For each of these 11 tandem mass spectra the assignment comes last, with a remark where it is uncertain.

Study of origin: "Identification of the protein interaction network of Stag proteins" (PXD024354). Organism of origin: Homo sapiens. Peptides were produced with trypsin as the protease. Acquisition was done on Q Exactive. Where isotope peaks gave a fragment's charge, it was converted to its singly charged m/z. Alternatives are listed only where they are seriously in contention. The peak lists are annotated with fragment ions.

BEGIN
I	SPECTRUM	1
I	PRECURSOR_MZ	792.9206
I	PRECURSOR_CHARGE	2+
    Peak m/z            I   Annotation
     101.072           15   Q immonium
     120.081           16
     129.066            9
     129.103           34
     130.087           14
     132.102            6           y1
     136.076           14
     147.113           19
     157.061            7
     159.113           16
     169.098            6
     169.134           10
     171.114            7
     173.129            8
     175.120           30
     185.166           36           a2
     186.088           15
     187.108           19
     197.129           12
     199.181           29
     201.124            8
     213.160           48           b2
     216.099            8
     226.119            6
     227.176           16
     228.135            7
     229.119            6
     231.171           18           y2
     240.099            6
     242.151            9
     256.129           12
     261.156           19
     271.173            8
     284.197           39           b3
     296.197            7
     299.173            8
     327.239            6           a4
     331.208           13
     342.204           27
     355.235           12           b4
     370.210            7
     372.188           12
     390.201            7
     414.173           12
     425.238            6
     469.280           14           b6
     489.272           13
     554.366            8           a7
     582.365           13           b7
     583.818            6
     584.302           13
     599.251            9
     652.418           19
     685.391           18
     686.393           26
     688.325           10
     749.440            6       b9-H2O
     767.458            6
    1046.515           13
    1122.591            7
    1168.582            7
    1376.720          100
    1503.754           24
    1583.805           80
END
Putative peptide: VLAAGGLGQGGGGGQSSVL (0.90)
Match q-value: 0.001 | Protein: Zinc finger CCCH domain-containing protein 4 (ZC3H4, Q9UPT8) | Termini: one end was not made by the enzyme

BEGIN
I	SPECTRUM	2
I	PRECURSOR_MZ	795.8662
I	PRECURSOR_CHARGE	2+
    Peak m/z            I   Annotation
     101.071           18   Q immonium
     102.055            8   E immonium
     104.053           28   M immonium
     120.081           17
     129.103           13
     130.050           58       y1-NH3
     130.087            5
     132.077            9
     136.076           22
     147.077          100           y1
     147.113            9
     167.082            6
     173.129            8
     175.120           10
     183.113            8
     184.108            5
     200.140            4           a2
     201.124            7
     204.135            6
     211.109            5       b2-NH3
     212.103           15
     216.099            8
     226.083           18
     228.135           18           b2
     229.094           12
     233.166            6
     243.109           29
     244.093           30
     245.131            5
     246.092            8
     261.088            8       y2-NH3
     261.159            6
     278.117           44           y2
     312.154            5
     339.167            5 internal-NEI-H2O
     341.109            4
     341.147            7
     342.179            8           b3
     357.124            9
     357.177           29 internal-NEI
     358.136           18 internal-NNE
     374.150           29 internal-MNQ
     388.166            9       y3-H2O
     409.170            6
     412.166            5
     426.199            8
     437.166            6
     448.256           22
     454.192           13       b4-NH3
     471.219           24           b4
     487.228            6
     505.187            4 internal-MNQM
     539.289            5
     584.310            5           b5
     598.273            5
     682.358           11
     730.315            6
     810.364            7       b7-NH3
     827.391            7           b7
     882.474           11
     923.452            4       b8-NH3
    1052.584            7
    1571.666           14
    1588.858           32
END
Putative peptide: INNEIDQLMNQMQ (0.99)
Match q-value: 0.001 | Protein: Structural maintenance of chromosomes protein 3 (SMC3, Q9UQE7) | Termini: one end was not made by the enzyme

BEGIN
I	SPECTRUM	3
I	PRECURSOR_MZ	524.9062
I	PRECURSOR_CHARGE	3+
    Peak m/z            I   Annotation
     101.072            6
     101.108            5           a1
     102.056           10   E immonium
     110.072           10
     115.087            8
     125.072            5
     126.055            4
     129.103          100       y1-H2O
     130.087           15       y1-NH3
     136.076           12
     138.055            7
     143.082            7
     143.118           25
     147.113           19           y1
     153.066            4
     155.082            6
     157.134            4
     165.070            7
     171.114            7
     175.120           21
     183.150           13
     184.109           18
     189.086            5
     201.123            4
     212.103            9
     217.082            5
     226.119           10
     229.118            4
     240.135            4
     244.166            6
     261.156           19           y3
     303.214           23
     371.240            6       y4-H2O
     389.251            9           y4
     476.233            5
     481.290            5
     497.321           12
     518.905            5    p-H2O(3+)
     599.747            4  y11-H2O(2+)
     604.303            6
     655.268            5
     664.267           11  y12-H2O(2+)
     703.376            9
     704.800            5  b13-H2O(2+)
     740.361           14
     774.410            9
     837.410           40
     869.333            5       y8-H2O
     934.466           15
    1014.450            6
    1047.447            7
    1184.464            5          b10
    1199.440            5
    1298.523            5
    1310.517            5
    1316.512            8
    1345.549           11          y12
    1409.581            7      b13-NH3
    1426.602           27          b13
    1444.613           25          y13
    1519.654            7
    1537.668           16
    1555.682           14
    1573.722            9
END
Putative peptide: KVELSESEEDKGGK plus a calcium ion in place of two protons (+37.947 Da), site not determined (0.40)

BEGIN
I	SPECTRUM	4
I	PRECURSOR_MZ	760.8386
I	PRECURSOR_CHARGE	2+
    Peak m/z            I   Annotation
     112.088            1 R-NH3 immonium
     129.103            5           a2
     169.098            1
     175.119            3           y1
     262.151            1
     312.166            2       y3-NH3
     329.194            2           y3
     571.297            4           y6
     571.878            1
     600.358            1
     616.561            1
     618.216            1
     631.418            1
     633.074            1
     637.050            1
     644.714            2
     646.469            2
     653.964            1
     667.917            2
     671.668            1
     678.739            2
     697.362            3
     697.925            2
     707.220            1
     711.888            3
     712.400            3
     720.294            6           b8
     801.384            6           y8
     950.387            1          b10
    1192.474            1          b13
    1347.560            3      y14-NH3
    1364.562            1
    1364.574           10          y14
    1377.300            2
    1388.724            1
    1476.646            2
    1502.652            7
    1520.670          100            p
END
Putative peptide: GVPAGNSDTEGGQPGR + a sodium ion in place of a proton (+21.982 Da) (site open) (0.40)

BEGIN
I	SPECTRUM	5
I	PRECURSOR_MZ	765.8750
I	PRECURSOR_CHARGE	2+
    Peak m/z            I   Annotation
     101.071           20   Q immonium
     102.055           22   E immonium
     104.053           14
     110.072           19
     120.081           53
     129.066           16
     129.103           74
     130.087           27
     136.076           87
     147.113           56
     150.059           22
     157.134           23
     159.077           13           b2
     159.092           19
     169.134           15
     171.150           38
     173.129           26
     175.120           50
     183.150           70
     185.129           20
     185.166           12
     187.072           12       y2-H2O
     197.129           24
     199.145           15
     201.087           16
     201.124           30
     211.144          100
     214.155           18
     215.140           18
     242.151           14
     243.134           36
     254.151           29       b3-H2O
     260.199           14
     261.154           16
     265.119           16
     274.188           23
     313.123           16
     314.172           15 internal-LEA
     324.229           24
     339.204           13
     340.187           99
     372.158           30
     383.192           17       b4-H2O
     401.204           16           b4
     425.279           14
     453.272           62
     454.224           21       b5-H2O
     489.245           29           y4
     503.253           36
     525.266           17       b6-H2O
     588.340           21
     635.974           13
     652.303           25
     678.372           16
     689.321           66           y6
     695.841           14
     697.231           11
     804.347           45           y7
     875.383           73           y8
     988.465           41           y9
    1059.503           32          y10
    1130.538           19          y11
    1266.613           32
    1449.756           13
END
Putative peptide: ASLEAAIADAEQRGE (0.99)
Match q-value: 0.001 | Protein: Keratin, type II cytoskeletal 8 (KRT8, P05787) | Termini: one end was not made by the enzyme

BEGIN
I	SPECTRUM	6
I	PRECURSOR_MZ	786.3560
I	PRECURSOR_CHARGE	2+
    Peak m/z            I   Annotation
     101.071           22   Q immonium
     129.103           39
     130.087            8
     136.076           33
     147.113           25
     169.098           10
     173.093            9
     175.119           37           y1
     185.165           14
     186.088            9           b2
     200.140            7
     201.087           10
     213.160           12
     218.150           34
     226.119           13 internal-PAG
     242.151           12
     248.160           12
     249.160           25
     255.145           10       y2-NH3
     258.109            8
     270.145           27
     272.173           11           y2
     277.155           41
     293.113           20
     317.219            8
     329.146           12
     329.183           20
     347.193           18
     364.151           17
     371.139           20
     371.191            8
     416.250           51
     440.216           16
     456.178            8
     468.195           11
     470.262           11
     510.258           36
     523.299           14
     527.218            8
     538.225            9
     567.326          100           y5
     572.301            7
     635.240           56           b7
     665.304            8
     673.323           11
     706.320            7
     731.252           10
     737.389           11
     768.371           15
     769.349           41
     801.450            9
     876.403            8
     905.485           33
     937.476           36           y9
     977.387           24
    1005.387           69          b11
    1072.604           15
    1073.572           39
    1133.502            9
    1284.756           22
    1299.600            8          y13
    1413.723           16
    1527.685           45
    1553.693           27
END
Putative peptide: GQSPAGDGSPEPPTPR with a sodium ion in place of a proton (+21.982 Da) (unlocalised) (0.40)

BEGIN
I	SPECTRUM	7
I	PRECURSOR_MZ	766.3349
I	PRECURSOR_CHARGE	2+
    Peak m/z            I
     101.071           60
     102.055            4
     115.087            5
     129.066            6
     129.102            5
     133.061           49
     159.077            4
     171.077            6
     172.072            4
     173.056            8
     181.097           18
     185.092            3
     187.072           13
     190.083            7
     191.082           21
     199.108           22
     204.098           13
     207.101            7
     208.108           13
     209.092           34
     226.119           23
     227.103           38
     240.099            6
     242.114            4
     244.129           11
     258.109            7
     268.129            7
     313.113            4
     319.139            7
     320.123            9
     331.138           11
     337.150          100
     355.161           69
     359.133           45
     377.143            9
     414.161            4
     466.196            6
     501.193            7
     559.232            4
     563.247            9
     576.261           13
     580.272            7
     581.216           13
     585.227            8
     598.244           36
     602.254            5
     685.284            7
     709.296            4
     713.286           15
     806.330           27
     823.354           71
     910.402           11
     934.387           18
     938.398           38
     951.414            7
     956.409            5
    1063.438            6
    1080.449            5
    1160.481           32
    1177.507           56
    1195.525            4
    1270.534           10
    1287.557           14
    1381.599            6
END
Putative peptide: no peptide assigned

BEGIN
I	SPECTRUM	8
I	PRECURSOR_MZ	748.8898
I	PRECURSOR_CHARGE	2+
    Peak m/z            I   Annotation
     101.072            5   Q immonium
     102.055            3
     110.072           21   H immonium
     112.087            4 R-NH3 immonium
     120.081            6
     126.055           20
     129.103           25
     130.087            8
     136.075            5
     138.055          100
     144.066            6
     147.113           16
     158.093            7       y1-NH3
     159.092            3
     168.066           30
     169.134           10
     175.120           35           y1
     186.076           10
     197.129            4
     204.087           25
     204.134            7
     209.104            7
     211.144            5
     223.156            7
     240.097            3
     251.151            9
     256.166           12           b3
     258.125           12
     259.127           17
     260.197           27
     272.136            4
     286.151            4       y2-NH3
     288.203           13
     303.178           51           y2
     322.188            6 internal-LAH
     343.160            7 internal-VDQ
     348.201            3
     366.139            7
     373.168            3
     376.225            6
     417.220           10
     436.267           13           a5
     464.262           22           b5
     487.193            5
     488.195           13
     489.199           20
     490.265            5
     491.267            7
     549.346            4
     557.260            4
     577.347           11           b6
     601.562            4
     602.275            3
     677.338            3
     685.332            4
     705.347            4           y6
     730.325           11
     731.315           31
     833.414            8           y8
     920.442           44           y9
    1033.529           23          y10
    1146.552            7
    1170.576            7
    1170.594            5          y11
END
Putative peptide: AALAHISGATSVDQR (0.90)
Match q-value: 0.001 | Protein: Nucleolar RNA helicase 2 (DDX21, Q9NR30) | Termini: one end was not made by the enzyme

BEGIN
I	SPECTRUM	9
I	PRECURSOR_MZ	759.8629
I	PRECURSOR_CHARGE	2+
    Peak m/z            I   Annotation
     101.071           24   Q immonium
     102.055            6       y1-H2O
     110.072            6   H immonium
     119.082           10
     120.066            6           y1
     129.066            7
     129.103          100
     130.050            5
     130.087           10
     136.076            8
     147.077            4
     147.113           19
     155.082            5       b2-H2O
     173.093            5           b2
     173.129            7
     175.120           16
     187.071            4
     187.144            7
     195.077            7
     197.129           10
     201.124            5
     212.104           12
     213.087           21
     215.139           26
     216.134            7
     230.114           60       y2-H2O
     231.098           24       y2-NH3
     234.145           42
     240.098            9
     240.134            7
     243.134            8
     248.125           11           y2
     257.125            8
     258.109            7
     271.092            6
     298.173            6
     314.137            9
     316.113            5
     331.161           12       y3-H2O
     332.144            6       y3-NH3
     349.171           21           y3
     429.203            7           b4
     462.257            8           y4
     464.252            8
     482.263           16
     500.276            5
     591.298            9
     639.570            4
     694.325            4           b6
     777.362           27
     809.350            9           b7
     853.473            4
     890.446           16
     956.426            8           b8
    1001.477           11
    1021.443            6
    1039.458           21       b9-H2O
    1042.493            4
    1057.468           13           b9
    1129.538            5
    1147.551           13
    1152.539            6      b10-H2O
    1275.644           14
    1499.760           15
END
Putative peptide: ATQQQHDFTLTQT (0.99)
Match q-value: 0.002 | Protein: DNA-dependent protein kinase catalytic subunit (PRKDC, P78527) | Termini: one end was not made by the enzyme

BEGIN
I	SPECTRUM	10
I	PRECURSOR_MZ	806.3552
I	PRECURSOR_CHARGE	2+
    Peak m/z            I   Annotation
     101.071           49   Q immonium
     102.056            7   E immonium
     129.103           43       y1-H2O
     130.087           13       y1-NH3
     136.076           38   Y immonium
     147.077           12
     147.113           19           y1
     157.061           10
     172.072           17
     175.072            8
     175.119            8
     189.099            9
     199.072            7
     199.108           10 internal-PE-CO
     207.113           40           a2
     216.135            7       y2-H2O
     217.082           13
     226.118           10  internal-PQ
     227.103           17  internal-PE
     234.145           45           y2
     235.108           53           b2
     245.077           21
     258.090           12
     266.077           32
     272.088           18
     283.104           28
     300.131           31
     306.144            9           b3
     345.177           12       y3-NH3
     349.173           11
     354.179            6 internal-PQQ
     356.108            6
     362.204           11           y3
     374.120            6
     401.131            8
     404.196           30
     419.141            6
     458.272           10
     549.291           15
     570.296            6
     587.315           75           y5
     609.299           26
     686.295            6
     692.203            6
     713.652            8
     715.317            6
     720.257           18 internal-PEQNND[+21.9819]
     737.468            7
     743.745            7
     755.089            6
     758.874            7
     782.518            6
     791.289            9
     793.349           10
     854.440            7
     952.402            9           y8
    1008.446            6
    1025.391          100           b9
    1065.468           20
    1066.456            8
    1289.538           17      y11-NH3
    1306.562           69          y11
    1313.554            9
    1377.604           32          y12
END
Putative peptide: YAAPEQNNDPQQSK and a sodium ion in place of a proton (+21.982 Da), position not fixed by the fragments (0.90)
Protein: WD repeat-containing protein 36 (WDR36, Q8NI36)

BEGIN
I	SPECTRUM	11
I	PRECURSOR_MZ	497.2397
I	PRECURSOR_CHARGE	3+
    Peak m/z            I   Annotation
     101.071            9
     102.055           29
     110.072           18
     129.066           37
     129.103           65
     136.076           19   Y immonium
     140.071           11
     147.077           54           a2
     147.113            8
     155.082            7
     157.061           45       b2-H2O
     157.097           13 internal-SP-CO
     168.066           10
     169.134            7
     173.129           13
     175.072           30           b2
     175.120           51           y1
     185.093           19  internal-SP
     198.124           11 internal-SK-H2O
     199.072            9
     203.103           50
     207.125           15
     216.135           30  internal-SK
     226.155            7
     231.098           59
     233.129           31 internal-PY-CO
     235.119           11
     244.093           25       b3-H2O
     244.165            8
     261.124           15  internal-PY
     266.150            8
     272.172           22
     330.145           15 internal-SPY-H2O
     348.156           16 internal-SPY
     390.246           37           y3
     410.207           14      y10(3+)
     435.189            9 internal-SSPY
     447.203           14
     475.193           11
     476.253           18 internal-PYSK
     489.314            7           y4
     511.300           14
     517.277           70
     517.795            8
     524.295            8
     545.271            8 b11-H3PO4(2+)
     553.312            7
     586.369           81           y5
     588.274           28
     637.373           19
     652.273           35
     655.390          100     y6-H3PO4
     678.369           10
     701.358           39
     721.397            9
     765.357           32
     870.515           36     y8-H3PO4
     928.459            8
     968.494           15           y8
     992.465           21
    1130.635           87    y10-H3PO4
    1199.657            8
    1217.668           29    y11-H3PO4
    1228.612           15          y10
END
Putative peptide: SSSPYSKS[+79.9663]PVSKR (0.99)
Protein: Bcl-2-associated transcription factor 1 (BCLAF1, Q9NYF8)